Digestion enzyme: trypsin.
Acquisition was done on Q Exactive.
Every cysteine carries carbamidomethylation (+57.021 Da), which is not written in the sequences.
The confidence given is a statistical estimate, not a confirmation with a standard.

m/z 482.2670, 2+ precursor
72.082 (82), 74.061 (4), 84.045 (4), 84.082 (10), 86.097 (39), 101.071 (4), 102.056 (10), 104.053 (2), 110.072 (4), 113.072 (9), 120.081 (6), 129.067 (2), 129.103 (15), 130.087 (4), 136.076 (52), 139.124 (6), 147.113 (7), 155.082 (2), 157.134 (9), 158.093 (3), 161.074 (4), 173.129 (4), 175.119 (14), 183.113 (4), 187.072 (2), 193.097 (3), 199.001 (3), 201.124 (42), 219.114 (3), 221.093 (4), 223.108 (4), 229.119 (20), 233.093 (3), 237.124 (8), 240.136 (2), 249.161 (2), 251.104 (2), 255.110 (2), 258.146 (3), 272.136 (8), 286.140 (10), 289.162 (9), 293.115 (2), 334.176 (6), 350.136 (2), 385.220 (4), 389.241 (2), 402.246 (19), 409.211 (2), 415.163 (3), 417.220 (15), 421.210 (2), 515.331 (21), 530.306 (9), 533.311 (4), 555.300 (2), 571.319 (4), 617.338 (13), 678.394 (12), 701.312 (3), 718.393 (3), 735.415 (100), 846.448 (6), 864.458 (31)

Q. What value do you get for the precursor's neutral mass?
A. The neutral mass is 962.519 Da, from (m/z − 1.00728) × 2.

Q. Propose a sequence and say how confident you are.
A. VEGYILNR (prob. 99%)

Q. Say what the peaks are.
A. y1+ (175.119), y2+ (289.162), y3+ (402.246), y4+ (515.331), y5+ (678.394), y6+ (735.415), y7+ (864.458), b2+ (229.119), b3+ (286.140), y1-NH3+ (158.093), y2-NH3+ (272.136), y3-NH3+ (385.220), y6-NH3+ (718.393), y7-H2O+ (846.448), a2+ (201.124), a3+ (258.146), int(EG) (187.072), int(GY-CO) (193.097), int(GY) (221.093), int(GYI) (334.176), int(EGY) (350.136), immonium V (72.082), immonium E-H2O (84.045), immonium L/I (86.097), immonium E (102.056), immonium Y (136.076)

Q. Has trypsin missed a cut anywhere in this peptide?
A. The peptide contains none.

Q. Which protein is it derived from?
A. DNA topoisomerase IV subunit A (FUT82_06155, A0AAE6M6J4, Treponema phagedenis), residues 561 to 568 (not unique: other genes encoding it, 2).